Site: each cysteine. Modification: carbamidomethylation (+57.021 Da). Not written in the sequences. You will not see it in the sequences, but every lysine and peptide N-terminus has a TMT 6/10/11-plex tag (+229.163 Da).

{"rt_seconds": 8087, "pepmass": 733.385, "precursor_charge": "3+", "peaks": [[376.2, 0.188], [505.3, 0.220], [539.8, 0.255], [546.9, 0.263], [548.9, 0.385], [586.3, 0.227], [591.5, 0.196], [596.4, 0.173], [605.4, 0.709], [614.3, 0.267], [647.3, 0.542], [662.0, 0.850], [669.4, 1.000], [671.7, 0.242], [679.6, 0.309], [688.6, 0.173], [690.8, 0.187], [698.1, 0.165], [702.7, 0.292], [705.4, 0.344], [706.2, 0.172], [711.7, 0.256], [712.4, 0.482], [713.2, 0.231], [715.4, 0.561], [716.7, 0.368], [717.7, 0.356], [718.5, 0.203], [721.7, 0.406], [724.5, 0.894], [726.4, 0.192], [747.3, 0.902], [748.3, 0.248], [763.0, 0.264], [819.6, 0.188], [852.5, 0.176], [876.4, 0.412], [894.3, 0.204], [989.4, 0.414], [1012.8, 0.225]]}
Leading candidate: LRDPAVQSLLEPGECER (confident)
PTMs: only the fixed ones | Backbone bonds with an ion: 7 of 16 | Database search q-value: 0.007 | Protein match: Ankyrin repeat domain 50 (Ankrd50, F7BE84) | Residues: 110-126 | Precursor neutral mass: 2197.133 Da
Peak annotations:
* 747.3 = y6
* 876.4 = y7
* 989.4 = y8
* 614.3 = b3
* 505.3 = b7^2
* 548.9 = b8^2
* 605.4 = b9^2
* 662.0 = b10^2
* 726.4 = b11^2
* 1012.8 = b16^2
* 539.8 = b8-H2O^2
* 586.3 = a3 or y10-H2O^2
* 596.4 = b3-H2O or b9-H2O^2
* 748.3 = y6 M+1

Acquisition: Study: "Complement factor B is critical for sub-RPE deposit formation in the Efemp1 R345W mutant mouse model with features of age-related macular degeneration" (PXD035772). The sample was sourced from Mus musculus. Whole eyes minus lens; reduction, alkylation, ethanol-chloroform precipitation, trypsin digestion, TMT11 labelling, pooled, high-pH reversed-phase fractionation into 12 fractions, SPS-MS3 on Orbitrap Fusion Lumos. Digestion was done with trypsin. These are CID spectra acquired on Orbitrap Fusion Lumos. Low-resolution MS/MS; allow 0.5 m/z on fragment masses.